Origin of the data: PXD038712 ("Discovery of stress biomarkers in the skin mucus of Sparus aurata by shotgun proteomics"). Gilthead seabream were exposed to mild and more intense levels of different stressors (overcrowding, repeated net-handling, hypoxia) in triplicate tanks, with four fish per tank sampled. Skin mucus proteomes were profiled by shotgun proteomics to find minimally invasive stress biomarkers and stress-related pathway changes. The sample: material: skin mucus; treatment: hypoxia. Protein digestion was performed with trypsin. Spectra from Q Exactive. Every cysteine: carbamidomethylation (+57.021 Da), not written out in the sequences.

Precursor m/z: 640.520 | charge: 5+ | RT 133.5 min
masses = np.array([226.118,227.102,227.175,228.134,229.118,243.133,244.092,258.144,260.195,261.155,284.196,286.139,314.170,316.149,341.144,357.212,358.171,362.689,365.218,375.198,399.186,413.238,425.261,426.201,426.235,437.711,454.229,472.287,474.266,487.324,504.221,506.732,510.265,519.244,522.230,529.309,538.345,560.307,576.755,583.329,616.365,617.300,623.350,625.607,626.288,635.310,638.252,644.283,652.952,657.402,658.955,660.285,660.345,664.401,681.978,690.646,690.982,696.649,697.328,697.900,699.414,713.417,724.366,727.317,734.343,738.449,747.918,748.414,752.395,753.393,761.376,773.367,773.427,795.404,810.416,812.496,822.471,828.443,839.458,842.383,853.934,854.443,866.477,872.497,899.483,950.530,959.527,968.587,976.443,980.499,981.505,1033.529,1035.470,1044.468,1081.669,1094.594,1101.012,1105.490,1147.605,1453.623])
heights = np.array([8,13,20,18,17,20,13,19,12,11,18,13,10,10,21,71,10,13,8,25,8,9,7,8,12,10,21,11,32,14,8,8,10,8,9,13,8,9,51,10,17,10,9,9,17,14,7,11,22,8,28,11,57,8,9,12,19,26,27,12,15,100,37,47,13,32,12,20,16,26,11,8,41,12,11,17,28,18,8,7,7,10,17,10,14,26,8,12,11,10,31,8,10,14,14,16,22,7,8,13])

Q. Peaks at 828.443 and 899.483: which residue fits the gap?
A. gap=71.040; residue=alanine (A); residue mass=71.037

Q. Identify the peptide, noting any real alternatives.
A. TGVIDHHNYDVSDPGEHTLIVADPENLLK, probability 99%

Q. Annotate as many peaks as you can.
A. 713.42 is y6, 357.21 is y6 2+, 576.76 is b10 2+, 727.32 is b13 2+, 658.96 is b18 3+, 696.65 is b19 3+, 1101.01 is b20 2+, 341.14 is PEN internal, 454.23 is PENL internal, 258.14 is b3, 828.44 is y7, 284.20 is IVA internal, 626.29 is b11 2+, 616.37 is y5, 1094.59 is y10-NH3, 487.32 is y4, 635.31 is PGEHTL internal, 1044.47 is b19 2+, 899.48 is y8, 734.34 is b20 3+, 286.14 is VAD internal, 1453.62 is b13, 260.20 is y2, 1035.47 is b19-H2O 2+, 437.71 is b8 2+, 522.23 is PGEHT internal, 519.24 is b9 2+, 399.19 is VSDP internal

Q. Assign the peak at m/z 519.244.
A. The ion observed at m/z 519.244 is b9 2+. It represents the first 9 residues (TGVIDHHNY), charge 2+.

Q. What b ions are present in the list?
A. b3, b8, b9, b10, b11, b13, b18, b19 and b20.

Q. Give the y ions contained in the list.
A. y2, y4, y5, y6, y7 and y8.

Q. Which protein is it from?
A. Dolichyl-diphosphooligosaccharide--protein glycosyltransferase 48 kDa subunit (DDOST, A0A671URB6), residues 164 to 192.